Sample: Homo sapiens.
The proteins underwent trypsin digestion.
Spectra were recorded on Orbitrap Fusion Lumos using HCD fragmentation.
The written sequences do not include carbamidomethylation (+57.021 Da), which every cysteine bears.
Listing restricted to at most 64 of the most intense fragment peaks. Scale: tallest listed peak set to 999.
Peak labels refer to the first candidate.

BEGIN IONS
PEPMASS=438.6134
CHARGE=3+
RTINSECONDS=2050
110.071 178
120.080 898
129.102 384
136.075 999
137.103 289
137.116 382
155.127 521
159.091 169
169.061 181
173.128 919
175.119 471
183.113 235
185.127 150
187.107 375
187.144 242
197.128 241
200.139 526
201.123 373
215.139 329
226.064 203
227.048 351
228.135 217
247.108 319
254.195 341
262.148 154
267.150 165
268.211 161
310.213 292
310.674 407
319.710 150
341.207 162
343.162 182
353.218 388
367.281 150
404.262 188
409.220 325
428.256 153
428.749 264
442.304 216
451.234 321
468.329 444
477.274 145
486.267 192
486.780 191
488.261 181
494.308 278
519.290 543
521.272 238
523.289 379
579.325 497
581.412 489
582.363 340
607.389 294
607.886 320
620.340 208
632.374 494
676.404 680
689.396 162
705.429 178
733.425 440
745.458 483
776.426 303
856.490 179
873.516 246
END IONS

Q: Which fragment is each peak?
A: 155.127 y1, 254.195 y2, 367.281 y3, 468.329 y4, 581.412 y5, 607.886 y10(2+), 228.135 b2, 523.289 b4, 262.148 b4(2+), 620.340 b5, 310.674 b5(2+), 733.425 b6, 137.116 y1-H2O, 200.139 a2, 705.429 a6, 521.272 int(QR(+10)EP)

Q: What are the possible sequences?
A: VQR(+10)EPLLTLVK(+8)
Match probability: 99%

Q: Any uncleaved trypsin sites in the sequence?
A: The peptide contains none.